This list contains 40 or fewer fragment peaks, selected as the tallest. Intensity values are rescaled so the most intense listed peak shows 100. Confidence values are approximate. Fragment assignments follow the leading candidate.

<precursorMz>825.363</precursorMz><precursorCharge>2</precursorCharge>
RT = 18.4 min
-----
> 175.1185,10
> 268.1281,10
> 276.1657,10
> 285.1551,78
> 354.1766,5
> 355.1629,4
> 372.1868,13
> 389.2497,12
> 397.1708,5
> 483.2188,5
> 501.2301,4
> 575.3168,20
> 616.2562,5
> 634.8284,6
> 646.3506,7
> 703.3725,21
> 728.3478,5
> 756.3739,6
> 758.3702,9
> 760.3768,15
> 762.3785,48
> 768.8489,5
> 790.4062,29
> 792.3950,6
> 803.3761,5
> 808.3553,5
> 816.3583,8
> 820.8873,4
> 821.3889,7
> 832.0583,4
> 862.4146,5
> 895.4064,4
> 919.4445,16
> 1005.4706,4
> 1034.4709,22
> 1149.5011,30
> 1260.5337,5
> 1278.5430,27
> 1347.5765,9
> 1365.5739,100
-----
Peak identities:
175.12 → y1 +R
276.17 → y2 +T
389.25 → y3 +L
575.32 → y5 +GE
646.35 → y6 +A
703.37 → y7 +G
790.41 → y8 +S
919.44 → y9 +E
1034.47 → y10 +D
1149.50 → y11 +D
1278.54 → y12 +E
1365.57 → y13 +S
285.16 → b2 +[Acetyl]-NK
372.19 → b3 +S
501.23 → b4 +E
616.26 → b5 +D
1260.53 → y12-H2O
268.13 → b2-NH3
354.18 → b3-H2O
355.16 → b3-NH3
483.22 → b4-H2O
816.36 → prec-H2O++
Sequence: [Acetyl]-NKSEDDESGAGELTR - 0.99
Mods: acetylation on the N-terminus | Explained intensity: 75% | Bond coverage: 12 of 14 | Protein match: DNA replication licensing factor MCM7 (MCM7, P33993) | Residues: 307-321 | Measured neutral mass: 1648.711 Da

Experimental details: Taxon: Homo sapiens. A COFRADIC protocol is applied to enrich ubiquitinated peptides from a native human Jurkat cell lysate and map endogenous ubiquitination sites without tagged ubiquitin or remnant antibodies. A single lysate was processed and its COFRADIC fractions were analysed separately by LC-MS/MS. Experimental condition: run type: fraction series; strain: Jurkat; material: cell lysate; extract: ubiquitinated peptides (COFRADIC enrichment); method: Q Exactive. Which fragmentation method? HCD.